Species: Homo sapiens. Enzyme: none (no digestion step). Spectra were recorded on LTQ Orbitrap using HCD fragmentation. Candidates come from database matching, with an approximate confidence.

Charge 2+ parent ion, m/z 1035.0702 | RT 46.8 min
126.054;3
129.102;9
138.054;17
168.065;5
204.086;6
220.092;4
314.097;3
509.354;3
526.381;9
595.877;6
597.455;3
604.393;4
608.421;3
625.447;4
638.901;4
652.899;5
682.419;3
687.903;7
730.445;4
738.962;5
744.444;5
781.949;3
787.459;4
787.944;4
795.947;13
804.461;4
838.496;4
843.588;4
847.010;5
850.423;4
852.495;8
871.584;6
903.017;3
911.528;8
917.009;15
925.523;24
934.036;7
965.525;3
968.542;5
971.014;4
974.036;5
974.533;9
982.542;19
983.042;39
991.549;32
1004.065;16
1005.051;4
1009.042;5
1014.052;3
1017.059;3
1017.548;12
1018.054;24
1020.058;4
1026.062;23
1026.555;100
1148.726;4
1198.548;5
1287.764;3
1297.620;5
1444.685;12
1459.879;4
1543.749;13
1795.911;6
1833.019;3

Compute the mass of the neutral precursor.
Neutral mass = 2 × (m/z − 1.00728) = 2068.126 Da.

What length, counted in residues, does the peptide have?
A total of 17 residues.

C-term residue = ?
Serine, S.

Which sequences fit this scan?
KKLRVFVYRNSLCIENS (prob. 99%)

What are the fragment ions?
1026.56 → p-NH3^2
983.04 → b16^2 13C
925.52 → b15^2
1026.06 → p-H2O^2
982.54 → b16^2
917.01 → b15-NH3^2
795.95 → b13-NH3^2
1543.75 → y13
1444.69 → y12
974.53 → b16-NH3^2 13C
526.38 → b4
852.50 → b14-NH3^2
687.90 → b11-NH3^2
871.58 → b7
595.88 → b9^2
1795.91 → y15-NH3
1297.62 → y11
744.44 → b12-NH3^2
1198.55 → y10
652.90 → b10^2
974.04 → b16-NH3^2
625.45 → b5
804.46 → b13^2
971.01 → y16^2
220.09 → y2
850.42 → y14^2
843.59 → a7
509.35 → b4-NH3
1287.76 → b10-NH3
608.42 → b5-NH3
1833.02 → b15-NH3
597.46 → a5

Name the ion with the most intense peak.
m/z: 1026.555 | Ion: p-NH3^2 | Description: the whole peptide after loss of ammonia

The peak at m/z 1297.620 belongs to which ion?
m/z: 1297.620 | Ion: y11 | Description: the last 11 residues (VYRNSLCIENS), charge 1+

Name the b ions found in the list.
b4, b5, b7, b9, b10, b13, b15 and b16.